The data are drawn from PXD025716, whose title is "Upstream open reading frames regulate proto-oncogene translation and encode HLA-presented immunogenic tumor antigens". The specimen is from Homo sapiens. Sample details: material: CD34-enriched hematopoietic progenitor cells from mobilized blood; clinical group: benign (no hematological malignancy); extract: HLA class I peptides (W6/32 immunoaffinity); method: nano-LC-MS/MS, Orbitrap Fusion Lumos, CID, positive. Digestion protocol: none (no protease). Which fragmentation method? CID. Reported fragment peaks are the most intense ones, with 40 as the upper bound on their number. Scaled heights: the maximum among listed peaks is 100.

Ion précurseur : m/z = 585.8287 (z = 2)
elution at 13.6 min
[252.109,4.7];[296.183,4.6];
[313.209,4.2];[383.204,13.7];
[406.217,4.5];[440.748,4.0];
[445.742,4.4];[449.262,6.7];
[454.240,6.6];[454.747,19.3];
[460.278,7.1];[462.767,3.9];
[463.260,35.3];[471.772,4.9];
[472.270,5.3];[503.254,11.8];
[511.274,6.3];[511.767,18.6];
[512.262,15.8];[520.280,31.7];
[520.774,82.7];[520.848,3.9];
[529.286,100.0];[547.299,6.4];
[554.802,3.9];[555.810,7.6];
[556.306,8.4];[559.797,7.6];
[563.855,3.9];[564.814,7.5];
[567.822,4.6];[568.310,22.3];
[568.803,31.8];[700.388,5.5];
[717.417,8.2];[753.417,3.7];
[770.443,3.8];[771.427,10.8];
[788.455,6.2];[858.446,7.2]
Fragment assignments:
y3: 383.204
y4: 454.240
y7: 858.446
b2: 313.209
b3: 460.278
b5: 717.417
b6: 788.455
b7^2: 463.260
b8^2: 520.280
b2-NH3: 296.183
b5-NH3: 700.388
b6-H2O: 770.443
b6-NH3: 771.427
b7-NH3^2: 454.747
b8-H2O^2: 511.274
b8-NH3^2: 511.767
Peptide: RRFEKAHNL
Confidence: 99%
Modifications: none | Formula: C51H83N19O13 | Theoretical neutral mass: 1169.6418 Da | Share of listed intensity explained: 34% | Bond coverage: 6 of 8 | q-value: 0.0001 | Protein's organism: Homo sapiens